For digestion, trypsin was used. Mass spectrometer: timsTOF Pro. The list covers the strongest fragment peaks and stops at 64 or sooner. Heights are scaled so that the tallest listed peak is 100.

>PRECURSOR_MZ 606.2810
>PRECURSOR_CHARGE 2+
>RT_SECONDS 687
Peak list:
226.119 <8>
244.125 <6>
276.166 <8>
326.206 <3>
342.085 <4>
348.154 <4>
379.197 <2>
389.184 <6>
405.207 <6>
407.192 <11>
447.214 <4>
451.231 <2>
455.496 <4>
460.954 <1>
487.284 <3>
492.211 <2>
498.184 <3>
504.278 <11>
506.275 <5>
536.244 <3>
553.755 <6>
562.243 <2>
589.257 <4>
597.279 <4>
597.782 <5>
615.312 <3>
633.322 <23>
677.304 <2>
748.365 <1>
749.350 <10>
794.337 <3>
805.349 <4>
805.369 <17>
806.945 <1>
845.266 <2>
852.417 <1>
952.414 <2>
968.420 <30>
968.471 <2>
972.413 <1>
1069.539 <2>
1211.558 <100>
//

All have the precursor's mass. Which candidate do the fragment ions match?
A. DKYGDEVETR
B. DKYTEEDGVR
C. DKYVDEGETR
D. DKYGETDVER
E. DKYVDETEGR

A - DKYGDEVETR.

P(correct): 99%
Peak annotations: 226.119 [b2-H2O], 244.125 [b2], 276.166 [y2], 379.197 [a3], 389.184 [b3-H2O], 405.207 [y3], 407.192 [b3], 504.278 [y4], 597.279 [p-H2O^2], 597.782 [p-H2O^2 isotope], 615.312 [y5-H2O], 633.322 [y5], 805.369 [y7], 968.420 [y8], 1211.558 [p]